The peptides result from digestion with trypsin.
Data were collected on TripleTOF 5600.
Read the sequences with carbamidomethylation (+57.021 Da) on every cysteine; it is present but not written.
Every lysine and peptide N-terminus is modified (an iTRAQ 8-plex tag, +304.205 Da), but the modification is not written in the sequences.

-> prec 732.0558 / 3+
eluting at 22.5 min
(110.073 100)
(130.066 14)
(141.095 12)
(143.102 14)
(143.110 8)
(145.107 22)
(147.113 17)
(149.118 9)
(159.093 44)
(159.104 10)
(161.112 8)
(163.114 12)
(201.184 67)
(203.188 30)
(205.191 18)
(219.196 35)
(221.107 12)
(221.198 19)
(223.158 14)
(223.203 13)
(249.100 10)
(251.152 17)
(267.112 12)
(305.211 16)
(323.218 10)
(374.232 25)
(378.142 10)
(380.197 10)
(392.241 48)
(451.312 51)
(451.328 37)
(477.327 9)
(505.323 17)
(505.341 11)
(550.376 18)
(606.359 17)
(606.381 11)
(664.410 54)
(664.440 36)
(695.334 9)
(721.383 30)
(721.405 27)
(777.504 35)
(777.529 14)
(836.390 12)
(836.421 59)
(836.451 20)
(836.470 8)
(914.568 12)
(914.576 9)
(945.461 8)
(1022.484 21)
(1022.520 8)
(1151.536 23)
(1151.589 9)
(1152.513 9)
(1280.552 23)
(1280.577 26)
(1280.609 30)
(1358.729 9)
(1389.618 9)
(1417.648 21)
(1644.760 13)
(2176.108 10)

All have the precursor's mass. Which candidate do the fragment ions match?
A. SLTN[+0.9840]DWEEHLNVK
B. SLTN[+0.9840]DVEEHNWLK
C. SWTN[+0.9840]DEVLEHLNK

Result: A, SLTN[+0.9840]DWEEHLNVK.

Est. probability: 0.99
Ion assignments: 110.073 [H immonium], 836.421 [b(5)+], 451.312 [y(1)+], 392.241 [b(1)+], 159.093 [W immonium], 664.440 [y(3)+], 777.504 [y(4)+], 1280.609 [b(8)+], 721.405 [b(4)+], 1151.536 [b(7)+], 1417.648 [b(9)+], 550.376 [y(2)+], 505.323 [b(2)+], 305.211 [tag ion], 1644.760 [b(11)+], 606.381 [b(3)+], 914.576 [y(5)+], 477.327 [a(2)+], 1358.729 [y(8)+], 1022.520 [b(6)+]